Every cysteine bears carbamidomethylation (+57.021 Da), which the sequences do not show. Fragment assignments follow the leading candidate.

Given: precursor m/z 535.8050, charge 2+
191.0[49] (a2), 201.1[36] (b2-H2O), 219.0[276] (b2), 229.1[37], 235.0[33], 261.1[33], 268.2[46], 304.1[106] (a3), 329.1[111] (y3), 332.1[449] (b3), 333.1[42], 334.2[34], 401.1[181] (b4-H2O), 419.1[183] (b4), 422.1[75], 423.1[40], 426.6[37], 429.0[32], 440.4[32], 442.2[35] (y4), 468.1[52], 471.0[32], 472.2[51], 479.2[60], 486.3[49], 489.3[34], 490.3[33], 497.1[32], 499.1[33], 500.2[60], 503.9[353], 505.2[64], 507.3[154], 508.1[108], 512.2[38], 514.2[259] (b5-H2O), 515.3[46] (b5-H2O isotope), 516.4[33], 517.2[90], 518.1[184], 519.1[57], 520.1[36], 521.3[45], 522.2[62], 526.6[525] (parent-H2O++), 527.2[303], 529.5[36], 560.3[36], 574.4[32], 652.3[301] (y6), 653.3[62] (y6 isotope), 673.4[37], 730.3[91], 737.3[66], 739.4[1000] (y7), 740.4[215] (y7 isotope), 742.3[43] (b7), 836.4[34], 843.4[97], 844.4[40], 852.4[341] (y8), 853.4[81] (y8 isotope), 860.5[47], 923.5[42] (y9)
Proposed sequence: M(+15.99)ALSLPLGPR
P(correct): 0.99
Other contenders: none found
Chemical formula: C47H83N13O13S
Calculated mass: 1069.5954 Da
Share of listed intensity explained: 60%
Backbone bonds with an ion: 6 of 9
Neutral mass: 1069.595 Da
Order not shown by the fragments: L5-P6, G8-R10

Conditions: Fragmentation: CID; instrument: Orbitrap Fusion ETD. The fragment scans are low resolution (about ±0.5 m/z). Source: synthetic peptides.